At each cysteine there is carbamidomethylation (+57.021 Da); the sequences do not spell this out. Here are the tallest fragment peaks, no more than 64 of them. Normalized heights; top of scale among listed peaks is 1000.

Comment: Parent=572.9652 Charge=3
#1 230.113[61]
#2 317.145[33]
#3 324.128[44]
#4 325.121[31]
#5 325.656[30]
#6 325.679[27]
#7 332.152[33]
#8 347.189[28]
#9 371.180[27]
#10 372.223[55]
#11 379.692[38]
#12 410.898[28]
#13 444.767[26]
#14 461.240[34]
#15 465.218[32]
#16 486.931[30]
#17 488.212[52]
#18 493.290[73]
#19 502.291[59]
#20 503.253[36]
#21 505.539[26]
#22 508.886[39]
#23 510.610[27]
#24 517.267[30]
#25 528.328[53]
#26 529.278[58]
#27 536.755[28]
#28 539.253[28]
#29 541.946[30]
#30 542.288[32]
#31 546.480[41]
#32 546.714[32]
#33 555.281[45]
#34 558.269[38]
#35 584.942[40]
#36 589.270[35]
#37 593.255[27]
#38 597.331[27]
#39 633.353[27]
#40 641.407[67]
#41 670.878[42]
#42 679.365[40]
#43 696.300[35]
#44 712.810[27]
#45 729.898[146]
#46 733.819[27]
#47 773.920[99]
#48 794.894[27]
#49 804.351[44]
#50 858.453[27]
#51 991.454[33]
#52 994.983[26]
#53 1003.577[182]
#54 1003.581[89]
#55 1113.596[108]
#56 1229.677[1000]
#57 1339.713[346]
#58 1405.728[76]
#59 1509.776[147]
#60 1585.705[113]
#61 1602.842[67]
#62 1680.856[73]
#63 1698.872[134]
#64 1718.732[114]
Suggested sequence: GGGSTQPEPQHLRPQK (very high)
Theoretical neutral mass: 1715.8703 Da | Matched intensity: 47% | Organism: Mus musculus | Neutral mass: 1715.874 Da
Ions assigned:
- 1229.677: y10
- 1339.713: y11-H2O
- 729.898: y12^2
- 1003.581: y8
- 641.407: y5
- 1602.842: y14
- 230.113: int(TQ)
- 502.291: y8^2
- 372.223: y3
- 528.328: y4
- 488.212: b6
- 679.365: y11^2
- 696.300: b8-H2O
- 589.270: int(PEPQH)
- 317.145: int(STQ)

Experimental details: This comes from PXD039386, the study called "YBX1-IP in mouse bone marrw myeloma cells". Material from Mus musculus was analysed. Sample conditions: material: bone marrow myeloma cells; treatment: immunoprecipitation with anti-YBX1 antibody; extract: YBX1 immunoprecipitate, in-gel trypsin digest. Proteins were subjected to digestion with trypsin. MS/MS on Q Exactive HF, fragmentation by CID.